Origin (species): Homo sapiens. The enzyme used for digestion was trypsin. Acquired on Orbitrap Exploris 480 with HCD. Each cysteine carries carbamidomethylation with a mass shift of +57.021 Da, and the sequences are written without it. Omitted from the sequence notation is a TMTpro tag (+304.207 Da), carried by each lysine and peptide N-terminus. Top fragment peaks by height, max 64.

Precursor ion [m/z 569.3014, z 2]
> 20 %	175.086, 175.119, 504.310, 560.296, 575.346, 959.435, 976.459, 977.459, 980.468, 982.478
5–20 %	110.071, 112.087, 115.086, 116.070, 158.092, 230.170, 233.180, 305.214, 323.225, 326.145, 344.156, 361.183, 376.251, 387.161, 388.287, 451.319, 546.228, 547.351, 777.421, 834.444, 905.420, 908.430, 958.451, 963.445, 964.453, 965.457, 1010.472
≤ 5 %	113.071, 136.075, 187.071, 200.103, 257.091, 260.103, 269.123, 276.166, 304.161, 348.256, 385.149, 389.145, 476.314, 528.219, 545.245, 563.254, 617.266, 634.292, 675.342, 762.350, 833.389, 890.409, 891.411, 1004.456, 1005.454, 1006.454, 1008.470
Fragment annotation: [(175.119, "y(1)"), (575.346, "b(3)"), (560.296, "parent-18^2"), (504.310, "b(2)"), (376.251, "b(1)"), (305.214, "whole tag"), (158.092, "y(1)-17"), (361.183, "y(3)"), (777.421, "b(4)"), (834.444, "b(5)"), (344.156, "y(3)-17"), (547.351, "a(3)"), (546.228, "y(4)-17"), (112.087, "imm(R-17)"), (762.350, "y(6)"), (634.292, "y(5)"), (389.145, "int. W(ox)GE"), (545.245, "y(4)-18"), (348.256, "a(1)"), (304.161, "y(2)"), (563.254, "y(4)"), (617.266, "y(5)-17"), (476.314, "a(2)")]
Suggested sequence: AQAW(ox)GER [0.90]
Formula: C43[13C]7H77N13[15N]2O15
Share of listed intensity explained: 32%
Precursor neutral mass: 1136.588 Da
Order taken from the database: none